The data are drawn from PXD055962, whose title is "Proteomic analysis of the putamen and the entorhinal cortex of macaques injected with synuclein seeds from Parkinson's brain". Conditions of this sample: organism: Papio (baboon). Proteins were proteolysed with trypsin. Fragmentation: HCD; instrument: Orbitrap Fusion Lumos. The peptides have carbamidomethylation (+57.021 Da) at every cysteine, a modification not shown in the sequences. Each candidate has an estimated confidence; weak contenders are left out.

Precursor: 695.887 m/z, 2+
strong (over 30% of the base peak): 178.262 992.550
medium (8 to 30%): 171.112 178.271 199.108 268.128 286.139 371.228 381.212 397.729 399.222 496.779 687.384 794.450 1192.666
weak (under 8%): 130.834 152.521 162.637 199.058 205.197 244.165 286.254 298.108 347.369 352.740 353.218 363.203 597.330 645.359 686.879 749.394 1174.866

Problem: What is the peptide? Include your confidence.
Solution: TPSLPTPPAREPK (0.99)

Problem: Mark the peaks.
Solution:
171.112 a2
199.108 b2
244.165 y2
268.128 b3-H2O
286.139 b3
371.228 a4
381.212 b4-H2O
397.729 y7++
399.222 b4
496.779 y9++
645.359 y12++
686.879 prec-H2O++
687.384 prec-H2O++ iso1
794.450 y7
992.550 y9
1192.666 y11

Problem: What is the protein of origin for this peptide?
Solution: Microtubule-associated protein (MAPT, A0A096P681, Papio anubis), residues 547 to 559.

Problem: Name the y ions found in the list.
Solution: y2, y7, y9, y11 and y12.

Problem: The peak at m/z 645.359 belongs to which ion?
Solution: What appears at m/z 645.359 is y12++, namely the last 12 residues (PSLPTPPAREPK), charge 2+.

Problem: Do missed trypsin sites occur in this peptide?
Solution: 1, on the C-terminal side of R10.